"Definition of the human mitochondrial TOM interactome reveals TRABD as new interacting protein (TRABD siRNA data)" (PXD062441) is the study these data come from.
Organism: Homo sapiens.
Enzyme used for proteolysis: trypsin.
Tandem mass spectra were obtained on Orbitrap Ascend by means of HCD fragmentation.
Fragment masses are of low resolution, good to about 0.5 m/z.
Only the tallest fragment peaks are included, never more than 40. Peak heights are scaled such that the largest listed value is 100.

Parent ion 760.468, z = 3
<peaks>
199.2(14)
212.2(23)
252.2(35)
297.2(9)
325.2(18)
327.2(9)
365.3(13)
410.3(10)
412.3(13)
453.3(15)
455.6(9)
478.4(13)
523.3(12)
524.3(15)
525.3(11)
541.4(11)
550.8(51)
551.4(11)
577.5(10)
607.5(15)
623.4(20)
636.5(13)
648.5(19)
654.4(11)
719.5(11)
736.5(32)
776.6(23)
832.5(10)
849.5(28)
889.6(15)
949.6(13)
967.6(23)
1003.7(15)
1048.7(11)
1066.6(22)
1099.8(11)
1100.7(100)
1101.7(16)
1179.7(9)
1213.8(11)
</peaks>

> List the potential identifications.
LLGGVTIAQGGVLPNIQAVLLPK(+8), near certain, 99%

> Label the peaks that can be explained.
{"a2": 199.2, "y2": 252.2, "y3": 365.3, "y4": 478.4, "b6-H2O": 523.3, "b6": 541.4, "y10 2+": 550.8, "y5": 577.5, "y11 2+": 607.5, "b7-H2O": 636.5, "y6": 648.5, "b7": 654.4, "y7": 776.6, "y8": 889.6, "b11": 967.6, "y9": 1003.7, "b12-H2O": 1048.7, "b12": 1066.6, "y10": 1100.7, "y10 13C": 1101.7, "b13": 1179.7, "y11": 1213.8}

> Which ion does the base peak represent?
The peak at m/z 1100.7 belongs to y10, i.e. the last 10 residues (PNIQAVLLPK), charge 1+.